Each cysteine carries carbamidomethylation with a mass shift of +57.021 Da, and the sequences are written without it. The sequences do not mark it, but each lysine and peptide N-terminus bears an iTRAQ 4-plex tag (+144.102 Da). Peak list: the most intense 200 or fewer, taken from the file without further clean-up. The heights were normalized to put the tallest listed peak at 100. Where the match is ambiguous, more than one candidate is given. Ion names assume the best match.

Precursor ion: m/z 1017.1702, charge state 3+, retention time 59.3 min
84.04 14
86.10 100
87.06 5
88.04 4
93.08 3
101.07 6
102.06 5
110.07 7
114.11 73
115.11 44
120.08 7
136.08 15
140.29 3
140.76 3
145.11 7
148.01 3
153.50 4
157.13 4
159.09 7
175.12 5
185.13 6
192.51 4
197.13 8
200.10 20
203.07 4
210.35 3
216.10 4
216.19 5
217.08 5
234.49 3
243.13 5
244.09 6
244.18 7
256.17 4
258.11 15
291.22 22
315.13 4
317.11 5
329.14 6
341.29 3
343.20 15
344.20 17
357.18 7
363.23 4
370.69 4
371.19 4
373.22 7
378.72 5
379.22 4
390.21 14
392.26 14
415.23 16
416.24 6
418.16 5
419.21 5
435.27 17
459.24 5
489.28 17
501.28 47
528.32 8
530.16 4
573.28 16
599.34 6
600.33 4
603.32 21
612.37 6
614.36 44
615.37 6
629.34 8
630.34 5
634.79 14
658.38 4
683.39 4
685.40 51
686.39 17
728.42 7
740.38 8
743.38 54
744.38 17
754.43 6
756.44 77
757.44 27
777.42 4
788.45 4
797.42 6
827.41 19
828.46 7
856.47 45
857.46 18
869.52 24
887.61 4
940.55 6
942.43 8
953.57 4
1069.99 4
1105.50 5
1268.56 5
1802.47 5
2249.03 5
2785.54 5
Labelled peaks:
86.10,Imm-L/I
756.44,b6
114.11,tag reporter
685.40,b5
501.28,b3
115.11,tag reporter
614.36,b4
757.44,b6 isotope
869.52,b7
603.32,y5
200.10,AQ internal
827.41,y7
489.28,y4
136.08,Imm-Y
258.11,EQ internal
84.04,Imm-E-H2O
634.79,y10²⁺
390.21,y3
942.43,y8
740.38,y6
373.22,b2
244.18,b1
110.07,Imm-H
357.18,ELN internal
101.07,Imm-Q
940.55,b8
329.14,AQE internal
185.13,IA internal
244.09,NE internal
615.37,b4 isotope
1105.50,y9
87.06,Imm-N
102.06,Imm-E
216.19,a1
243.13,EL internal
1268.56,y10
175.12,y1
256.17,IAA internal
371.19,EQI internal
216.10,NT internal
370.69,y6²⁺
157.13,IA-CO internal
88.04,Imm-D
203.07,DS internal
Best candidate: VEQIAAIAQELNELDYYDSHNVNTR
Estimated confidence: 99%
Calculated mass: 3048.4910 Da
Mass error: -0.7 ppm
Share of listed intensity explained: 62%
Backbone bonds with an ion: 17 of 24
Measured neutral mass: 3048.489 Da

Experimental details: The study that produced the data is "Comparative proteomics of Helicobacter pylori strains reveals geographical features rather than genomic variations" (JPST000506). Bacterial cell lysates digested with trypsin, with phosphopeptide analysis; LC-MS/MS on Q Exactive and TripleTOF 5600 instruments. Sample details: organism: Helicobacter pylori. Proteins were proteolysed with trypsin.